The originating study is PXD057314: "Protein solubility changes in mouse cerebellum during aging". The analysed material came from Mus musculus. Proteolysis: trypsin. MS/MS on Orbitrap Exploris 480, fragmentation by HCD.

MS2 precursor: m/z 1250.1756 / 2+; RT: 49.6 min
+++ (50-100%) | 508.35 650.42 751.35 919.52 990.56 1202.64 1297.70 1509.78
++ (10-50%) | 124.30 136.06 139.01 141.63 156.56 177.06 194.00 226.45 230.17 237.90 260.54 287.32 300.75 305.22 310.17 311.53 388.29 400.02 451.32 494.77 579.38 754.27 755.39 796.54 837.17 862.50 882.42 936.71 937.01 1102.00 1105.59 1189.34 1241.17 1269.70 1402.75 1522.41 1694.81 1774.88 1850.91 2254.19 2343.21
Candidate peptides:
1. [TMTpro]-SDEDNK[TMTpro]PDAGPDAAGK[TMTpro]	0.99
Calculated mass: 2498.3070 Da
Mass error: +11.8 ppm
Share of listed intensity explained: 57%
Backbone bonds with an ion: 10 of 15
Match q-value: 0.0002
From protein: A-kinase anchor protein 12 (Akap12, Q9WTQ5)
Measured neutral mass: 2498.337 Da
Fragment assignments: whole tag at 305.22 | y1 at 451.32 | y2 at 508.35 | y3 at 579.38 | y4 at 650.42 | b4 at 751.35 | b8++ at 755.39 | y6 at 862.50 | y7 at 919.52 | y8 at 990.56 | y9 at 1105.59 | y10 at 1202.64 | p-H2O++ at 1241.17 | a6 at 1269.70 | b6 at 1297.70 | b8 at 1509.78